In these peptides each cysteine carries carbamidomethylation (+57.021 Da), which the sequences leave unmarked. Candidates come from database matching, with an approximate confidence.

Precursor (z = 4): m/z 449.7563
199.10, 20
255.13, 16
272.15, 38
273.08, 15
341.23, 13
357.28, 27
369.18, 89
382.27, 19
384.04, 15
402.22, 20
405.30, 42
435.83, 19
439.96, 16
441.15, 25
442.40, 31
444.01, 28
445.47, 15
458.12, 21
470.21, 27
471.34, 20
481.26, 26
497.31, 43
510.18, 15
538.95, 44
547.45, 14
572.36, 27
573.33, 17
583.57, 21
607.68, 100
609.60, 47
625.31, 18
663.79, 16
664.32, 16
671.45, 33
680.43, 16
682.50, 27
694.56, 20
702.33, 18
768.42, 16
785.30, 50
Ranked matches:
#1 RTVILHDRPEVAHPR (99%)
PTMs: none
Molecular formula: C78H130N28O21
Calculated mass: 1794.9965 Da
Explained intensity: 41%
Protein: SAFB-like transcription modulator (Sltm, Q8CH25)
Protein's organism: Mus musculus
Order not fixed by the main ion series: T2-V3, R8-E10, V11-A12, P14-R15
Marked peaks: 255.13 is y2-NH3 | 272.15 is y2 | 357.28 is b3 | 405.30 is y10+++ | 445.47 is parent-H2O++++ | 470.21 is b4 | 481.26 is y8++ | 538.95 is y9++ | 547.45 is y14+++ | 583.57 is b5 | 607.68 is y10++ | 609.60 is b10++ | 663.79 is y11++ | 694.56 is b12++

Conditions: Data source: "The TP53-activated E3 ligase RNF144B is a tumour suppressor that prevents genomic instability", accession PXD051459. Sample: Mus musculus. Sample details: material: oncogene-expressing (E1A, HRas G12V) mouse embryonic fibroblasts; genotype: control shRNA (Renilla); medium: DMEM with 10% FBS. Digestion was done with trypsin. Acquired on Orbitrap Eclipse with HCD. Low-resolution MS/MS; allow 0.5 m/z on fragment masses.